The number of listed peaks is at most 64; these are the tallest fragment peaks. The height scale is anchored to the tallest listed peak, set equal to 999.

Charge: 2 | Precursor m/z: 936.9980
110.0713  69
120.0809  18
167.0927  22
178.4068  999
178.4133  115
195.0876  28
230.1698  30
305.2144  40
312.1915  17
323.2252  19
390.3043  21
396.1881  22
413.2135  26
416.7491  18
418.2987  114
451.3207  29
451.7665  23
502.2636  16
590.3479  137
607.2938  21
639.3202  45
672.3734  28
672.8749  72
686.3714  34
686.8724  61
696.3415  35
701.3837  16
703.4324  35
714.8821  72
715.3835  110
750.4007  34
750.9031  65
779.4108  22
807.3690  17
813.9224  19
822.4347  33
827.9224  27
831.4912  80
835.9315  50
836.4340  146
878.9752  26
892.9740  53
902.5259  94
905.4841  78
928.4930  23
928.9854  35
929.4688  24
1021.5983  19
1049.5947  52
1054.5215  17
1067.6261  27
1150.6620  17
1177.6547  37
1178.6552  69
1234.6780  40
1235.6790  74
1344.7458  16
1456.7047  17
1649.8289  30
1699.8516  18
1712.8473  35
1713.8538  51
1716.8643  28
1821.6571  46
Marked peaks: 502.2636 y6; 639.3202 y7; 696.3415 y8; 418.2987 b1; 590.3479 b3; 703.4324 b4; 831.4912 b5; 902.5259 b6; 1049.5947 b7; 1177.6547 b8; 1234.6780 b9; 686.3714 b10++; 714.8821 b11++; 750.4007 b12++; 835.9315 b14++; 807.3690 y9-NH3; 390.3043 a1; 1021.5983 a7; 928.4930 parent-NH3++; 110.0713 Imm-H; 120.0809 Imm-F; 305.2144 tag ion; 715.3835 b11++ isotope
Match: (tmtpro)-IGDLQAFQGHGAGNLA, confident, 99%
Elemental formula: C76[13C]7H130N22[15N]2O25; Calculated mass: 1871.9815 Da; Mass error: -0.0 ppm; Share of listed intensity explained: 32%; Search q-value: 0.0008; Precursor neutral mass: 1871.981 Da

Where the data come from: Organism: Homo sapiens. Recorded for this sample: strain: HCT116; material: cell lysate; extract: soluble fraction after 48-58 °C heat gradient; multiplexed treatments: water control, O-acetyl-ADP-ribose, ADP-ribose, nicotinamide, NAD, AMP (1 mM each). Digestion protease: trypsin. The instrument in this experiment was Orbitrap Fusion Lumos; ions were fragmented by HCD.